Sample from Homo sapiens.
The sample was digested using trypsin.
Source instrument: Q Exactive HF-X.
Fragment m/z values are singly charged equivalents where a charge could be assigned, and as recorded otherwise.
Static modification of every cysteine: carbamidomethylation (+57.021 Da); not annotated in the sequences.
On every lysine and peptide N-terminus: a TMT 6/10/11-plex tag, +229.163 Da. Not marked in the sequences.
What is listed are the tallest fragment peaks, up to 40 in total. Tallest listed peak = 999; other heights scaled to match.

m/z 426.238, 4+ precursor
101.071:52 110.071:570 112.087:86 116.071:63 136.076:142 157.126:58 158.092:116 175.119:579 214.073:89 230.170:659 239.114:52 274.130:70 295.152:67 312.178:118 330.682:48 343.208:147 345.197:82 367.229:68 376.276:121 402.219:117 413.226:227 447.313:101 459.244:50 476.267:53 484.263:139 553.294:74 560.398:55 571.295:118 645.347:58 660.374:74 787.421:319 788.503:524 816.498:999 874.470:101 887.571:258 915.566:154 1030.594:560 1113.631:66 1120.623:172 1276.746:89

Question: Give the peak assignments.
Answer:
175.119: y1 +R
312.178: y2 +H
413.226: y3 +T
484.263: y4 +A
571.295: y5 +S
345.197: b1 +D
402.219: b2 +G
459.244: b3 +G
816.498: b4 +K
915.566: b5 +V
1030.594: b6 +D
158.092: y1-NH3
295.152: y2-NH3
1113.631: b7-H2O
788.503: a4
887.571: a5
239.114: int TH
110.071: imm(H)
112.087: imm(R-NH3)
230.170: cleaved tag

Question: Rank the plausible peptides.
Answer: DGGKVDTSATHR (prob. 0.99)

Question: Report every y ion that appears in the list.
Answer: y1, y2, y3, y4 and y5.